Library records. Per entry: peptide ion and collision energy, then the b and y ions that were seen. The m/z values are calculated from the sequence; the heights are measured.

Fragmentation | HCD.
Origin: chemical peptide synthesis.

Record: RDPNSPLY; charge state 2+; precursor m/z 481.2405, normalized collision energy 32
> 182.081 54 <y1>,
> 272.135 15 <b2>,
> 285.635 8 <b5(2+)>,
> 295.165 3 <y2>,
> 334.162 2 <b6(2+)>,
> 392.218 7 <y3>,
> 479.250 1 <y4>,
> 483.231 19 <b4>,
> 570.263 100 <b5>,
> 667.316 3 <b6>,
> 780.400 46 <b7>

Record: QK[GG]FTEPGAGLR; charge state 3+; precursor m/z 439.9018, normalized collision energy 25
> 175.119 3 <y1>,
> 285.672 100 <y6(2+)>,
> 288.203 1 <y2>,
> 345.224 15 <y3>,
> 371.204 2 <b2>,
> 374.685 2 <b5(2+)>,
> 416.262 13 <y4>,
> 473.283 46 <y5>,
> 518.272 3 <b3>,
> 570.336 68 <y6>,
> 619.320 3 <b4>,
> 699.378 1 <y7>,
> 748.362 12 <b5>,
> 902.437 1 <b7>

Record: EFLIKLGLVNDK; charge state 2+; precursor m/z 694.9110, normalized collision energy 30
> 147.113 16 <y1>,
> 262.140 18 <y2>,
> 277.118 84 <b2>,
> 376.183 32 <y3>,
> 390.202 76 <b3>,
> 443.771 14 <y8(2+)>,
> 475.251 14 <y4>,
> 500.314 13 <y9(2+)>,
> 503.286 13 <b4>,
> 556.856 33 <y10(2+)>,
> 588.335 8 <y5>,
> 630.390 25 <y11(2+)>,
> 631.381 3 <b5>,
> 645.357 70 <y6>,
> 744.465 18 <b6>,
> 758.441 82 <y7>,
> 801.487 5 <b7>,
> 886.536 100 <y8>,
> 914.571 5 <b8>,
> 999.620 53 <y9>,
> 1013.639 4 <b9>,
> 1112.704 21 <y10>,
> 1127.682 3 <b10>,
> 1242.709 5 <b11>

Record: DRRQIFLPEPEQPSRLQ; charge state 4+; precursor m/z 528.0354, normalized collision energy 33
> 147.076 6 <y1>,
> 260.160 1 <y2>,
> 300.677 15 <y5(2+)>,
> 342.866 2 <b8(3+)>,
> 408.727 4 <b6(2+)>,
> 465.269 32 <b7(2+)>,
> 477.754 2 <y8(2+)>,
> 503.294 6 <y4>,
> 513.796 3 <b8(2+)>,
> 578.317 100 <b9(2+)>,
> 600.346 58 <y5>,
> 626.844 3 <b10(2+)>,
> 691.365 28 <b11(2+)>,
> 728.405 6 <y6>,
> 755.394 4 <b12(2+)>

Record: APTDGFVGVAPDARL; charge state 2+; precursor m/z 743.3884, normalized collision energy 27
> 169.097 27 <b2>,
> 270.145 17 <b3>,
> 288.203 3 <y2>,
> 359.240 75 <y3>,
> 385.172 23 <b4>,
> 442.193 9 <b5>,
> 571.320 37 <y5>,
> 589.262 13 <b6>,
> 642.357 63 <y6>,
> 659.344 18 <y13(2+)>,
> 677.841 8 <b14(2+)>,
> 688.330 22 <b7>,
> 707.870 76 <y14(2+)>,
> 741.425 15 <y7>,
> 745.352 5 <b8>,
> 798.447 100 <y8>,
> 844.420 16 <b9>,
> 897.515 40 <y9>,
> 915.457 11 <b10>,
> 1044.584 19 <y10>,
> 1101.605 32 <y11>,
> 1127.537 12 <b12>,
> 1216.632 36 <y12>,
> 1317.680 34 <y13>

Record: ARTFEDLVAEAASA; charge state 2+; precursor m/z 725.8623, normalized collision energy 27
> 177.087 62 <y2>,
> 248.124 23 <y3>,
> 319.161 12 <y4>,
> 417.211 12 <b7(2+)>,
> 466.745 46 <b8(2+)>,
> 502.264 88 <b9(2+)>,
> 519.241 12 <y6>,
> 566.785 100 <b10(2+)>,
> 602.304 92 <b11(2+)>,
> 637.822 15 <b12(2+)>,
> 681.338 27 <b13(2+)>,
> 833.415 42 <b7>,
> 932.484 100 <b8>,
> 1003.521 50 <b9>,
> 1132.563 58 <b10>,
> 1203.600 42 <b11>,
> 1274.638 46 <b12>

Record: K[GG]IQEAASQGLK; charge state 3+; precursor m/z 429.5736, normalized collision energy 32
> 147.113 30 <y1>,
> 242.648 5 <b3(2+)>,
> 260.197 8 <y2>,
> 266.658 3 <y5(2+)>,
> 317.218 36 <y3>,
> 356.229 24 <b2>,
> 445.277 15 <y4>,
> 484.288 30 <b3>,
> 532.309 94 <y5>,
> 603.346 100 <y6>,
> 613.330 48 <b4>,
> 674.383 45 <y7>,
> 684.367 16 <b5>,
> 803.426 33 <y8>,
> 931.484 4 <y9>

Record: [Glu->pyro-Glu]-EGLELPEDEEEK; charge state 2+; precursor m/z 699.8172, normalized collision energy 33
> 147.113 4 <y1>,
> 276.155 4 <y2>,
> 282.145 24 <b3>,
> 405.198 3 <y3>,
> 411.187 38 <b4>,
> 438.185 12 <y7(2+)>,
> 494.727 2 <y8(2+)>,
> 524.271 2 <b5>,
> 534.241 6 <y4>,
> 649.268 10 <y5>,
> 778.310 4 <y6>,
> 875.363 100 <y7>,
> 988.447 10 <y8>

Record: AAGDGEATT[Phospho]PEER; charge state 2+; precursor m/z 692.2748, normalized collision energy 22
> 143.081 11 <b2>,
> 175.119 8 <y1>,
> 200.103 9 <b3>,
> 304.162 10 <y2>,
> 315.130 36 <b4>,
> 372.151 8 <b5>,
> 501.194 48 <b6>,
> 530.257 76 <y4>,
> 572.231 29 <b7>,
> 621.238 87 <y11(2+)>,
> 656.756 24 <y12(2+)>,
> 673.279 29 <b8>,
> 711.271 44 <y5>,
> 812.319 69 <y6>,
> 854.293 11 <b9>,
> 883.356 100 <y7>,
> 1012.398 13 <y8>,
> 1069.420 46 <y9>,
> 1184.447 12 <y10>,
> 1241.468 17 <y11>

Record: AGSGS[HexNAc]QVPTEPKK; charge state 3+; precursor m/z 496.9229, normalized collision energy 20
> 129.066 10 <b2>,
> 147.113 3 <y1>,
> 216.098 1 <b3>,
> 350.205 27 <y6(2+)>,
> 372.261 28 <y3>,
> 602.351 6 <y5>,
> 637.335 7 <y10(2+)>,
> 680.851 25 <y11(2+)>,
> 699.404 100 <y6>,
> 709.362 16 <y12(2+)>,
> 798.472 11 <y7>,
> 926.531 2 <y8>

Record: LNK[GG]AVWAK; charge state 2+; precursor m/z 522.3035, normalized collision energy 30
> 147.113 52 <y1>,
> 218.150 49 <y2>,
> 228.134 34 <b2>,
> 404.229 94 <y3>,
> 408.740 25 <y6(2+)>,
> 413.732 9 <b6(2+)>,
> 465.761 69 <y7(2+)>,
> 470.272 32 <b3>,
> 503.298 41 <y4>,
> 541.309 12 <b4>,
> 574.335 100 <y5>,
> 640.378 22 <b5>,
> 816.473 96 <y6>,
> 826.457 12 <b6>,
> 897.494 14 <b7>,
> 930.516 72 <y7>